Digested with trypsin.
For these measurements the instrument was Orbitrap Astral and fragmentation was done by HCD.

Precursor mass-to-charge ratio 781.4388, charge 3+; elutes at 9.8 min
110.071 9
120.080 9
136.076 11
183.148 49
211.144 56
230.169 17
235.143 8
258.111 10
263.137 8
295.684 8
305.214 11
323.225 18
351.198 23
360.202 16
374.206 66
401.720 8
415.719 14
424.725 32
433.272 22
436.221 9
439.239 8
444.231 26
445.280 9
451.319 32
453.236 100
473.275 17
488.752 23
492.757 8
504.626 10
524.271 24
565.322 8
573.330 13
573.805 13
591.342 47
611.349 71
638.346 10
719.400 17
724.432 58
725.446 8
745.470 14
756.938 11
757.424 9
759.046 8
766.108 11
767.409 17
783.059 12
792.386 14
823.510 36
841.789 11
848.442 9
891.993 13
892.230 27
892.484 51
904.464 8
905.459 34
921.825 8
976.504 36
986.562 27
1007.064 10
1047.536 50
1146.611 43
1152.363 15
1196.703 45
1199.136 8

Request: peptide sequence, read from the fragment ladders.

A precursor at m/z 781.4388 with charge 3+ means a neutral mass of 2341.295 Da.

The y-ion series, read from the C-terminus, with a start of 19.018 (water plus a proton):
y1 451.319: +432.301 = K(+304.21)
y2 611.349: +160.030 = C(+57.02)
y3 724.432: +113.083 = L/I
y4 823.510: +99.078 = V
y5 986.562: +163.052 = Y
y7 1196.703: +210.141 = a gap that could be L/I + P
Last y ion to whole peptide (MH+): 1145.60 = unidentified residues

b series, N-terminal end first, starting from the mass of a proton (1.007):
b1 433.272: +432.265 = Q with the terminal +304.21
b3 591.342: +158.070 = a gap that could be A + S, or G + T
b4 719.400: +128.058 = Q
b5 848.442: +129.042 = E
b6 905.459: +57.017 = G
b7 976.504: +71.045 = A
b8 1047.536: +71.032 = A
b9 1146.611: +99.075 = V

Reading, N- to C-terminus: [+304.2071]-Q(158.070 Da)QEGAAV(210.141 Da)YVLC[+57.0215]K[+304.2071] (unresolved stretches are given as masses). I and L are not distinguished.

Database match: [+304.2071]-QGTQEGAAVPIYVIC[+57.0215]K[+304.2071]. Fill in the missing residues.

Gap 158.070 -> GT (158.069)
Gap 210.141 -> PI (210.137)
Peptide mass: 2341.296 Da (calculated).

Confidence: very strong
What each peak is:
136.076 → imm. Y
305.214 → cleaved tag
374.206 → int(PIY)
433.272 → b1
451.319 → y1
473.275 → int(VPIY)
573.330 → b3-H2O
591.342 → b3
611.349 → y2
719.400 → b4
724.432 → y3
823.510 → y4
848.442 → b5
905.459 → b6
976.504 → b7
986.562 → y5
1047.536 → b8
1146.611 → b9
1196.703 → y7